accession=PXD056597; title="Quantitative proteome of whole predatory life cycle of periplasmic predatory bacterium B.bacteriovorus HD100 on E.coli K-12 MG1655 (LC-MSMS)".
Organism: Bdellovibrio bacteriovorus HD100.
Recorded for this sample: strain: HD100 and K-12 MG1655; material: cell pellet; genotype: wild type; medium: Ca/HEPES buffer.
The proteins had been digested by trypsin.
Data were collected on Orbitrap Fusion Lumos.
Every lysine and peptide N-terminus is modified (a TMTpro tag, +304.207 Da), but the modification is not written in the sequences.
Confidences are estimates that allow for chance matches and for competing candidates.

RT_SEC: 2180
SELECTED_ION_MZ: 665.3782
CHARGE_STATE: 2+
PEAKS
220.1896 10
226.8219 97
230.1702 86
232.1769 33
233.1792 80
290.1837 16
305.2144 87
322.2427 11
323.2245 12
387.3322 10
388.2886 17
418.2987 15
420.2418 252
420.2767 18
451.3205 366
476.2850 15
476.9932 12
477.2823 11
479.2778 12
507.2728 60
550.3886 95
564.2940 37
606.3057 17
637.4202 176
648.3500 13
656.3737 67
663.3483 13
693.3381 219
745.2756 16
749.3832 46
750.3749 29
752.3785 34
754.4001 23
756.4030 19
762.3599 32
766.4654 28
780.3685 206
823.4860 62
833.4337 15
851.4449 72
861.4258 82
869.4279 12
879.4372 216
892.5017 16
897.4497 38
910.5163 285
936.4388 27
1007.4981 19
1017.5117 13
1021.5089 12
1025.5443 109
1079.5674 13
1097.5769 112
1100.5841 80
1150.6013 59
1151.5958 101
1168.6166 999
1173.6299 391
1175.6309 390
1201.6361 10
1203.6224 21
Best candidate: DSGESVK - 99%
Modifications: only the fixed ones | Chemical formula: C44[13C]14H98N10[15N]4O20 | Calculated mass: 1328.7433 Da | Precursor mass error: -1.1 ppm | Intensity explained: 44% | Bond coverage: 6 of 6 | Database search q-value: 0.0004 | Taxon: Bdellovibrio bacteriovorus
Interpreted peaks: 451.32: y1 | 550.39: y2 | 637.42: y3 | 766.47: y4 | 823.49: y5 | 910.52: y6 | 420.24: b1 | 507.27: b2 | 564.29: b3 | 693.34: b4 | 780.37: b5 | 879.44: b6 | 892.50: y6-18 | 762.36: b5-18 | 861.43: b6-18 | 479.28: a2 | 752.38: a5 | 851.44: a6 | 656.37: prec-18^2+ | 305.21: whole tag